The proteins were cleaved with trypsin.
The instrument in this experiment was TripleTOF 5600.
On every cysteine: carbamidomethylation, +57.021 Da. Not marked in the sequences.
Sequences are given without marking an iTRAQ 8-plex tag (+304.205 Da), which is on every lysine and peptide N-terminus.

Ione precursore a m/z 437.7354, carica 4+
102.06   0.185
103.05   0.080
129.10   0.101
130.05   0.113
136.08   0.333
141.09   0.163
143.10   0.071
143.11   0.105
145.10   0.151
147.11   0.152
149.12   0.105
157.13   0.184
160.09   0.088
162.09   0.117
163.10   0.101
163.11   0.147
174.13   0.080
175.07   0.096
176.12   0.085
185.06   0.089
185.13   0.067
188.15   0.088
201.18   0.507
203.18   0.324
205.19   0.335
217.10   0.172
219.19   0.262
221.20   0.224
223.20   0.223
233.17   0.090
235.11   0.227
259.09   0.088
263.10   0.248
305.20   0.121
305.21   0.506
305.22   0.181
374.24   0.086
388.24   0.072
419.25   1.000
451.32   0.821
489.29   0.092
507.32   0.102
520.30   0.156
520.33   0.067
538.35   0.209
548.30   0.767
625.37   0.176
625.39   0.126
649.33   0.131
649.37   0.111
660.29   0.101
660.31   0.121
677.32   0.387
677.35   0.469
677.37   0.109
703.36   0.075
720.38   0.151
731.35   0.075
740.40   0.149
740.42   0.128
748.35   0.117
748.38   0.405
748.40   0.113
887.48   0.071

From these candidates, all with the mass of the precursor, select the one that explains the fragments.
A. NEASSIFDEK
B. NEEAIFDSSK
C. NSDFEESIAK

B fits best. b and y ions with a match: 3 for A, 9 for B and 2 for C.

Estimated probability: 99%
Marked peaks: 102.06 imm(E), 305.22 intact tag, 419.25 b1+, 451.32 y1+, 520.30 a2+, 538.35 y2+, 548.30 b2+, 625.39 y3+, 660.31 b3-NH3+, 677.35 b3+, 720.38 a4+, 731.35 b4-NH3+, 740.42 y4+, 748.38 b4+, 887.48 y5+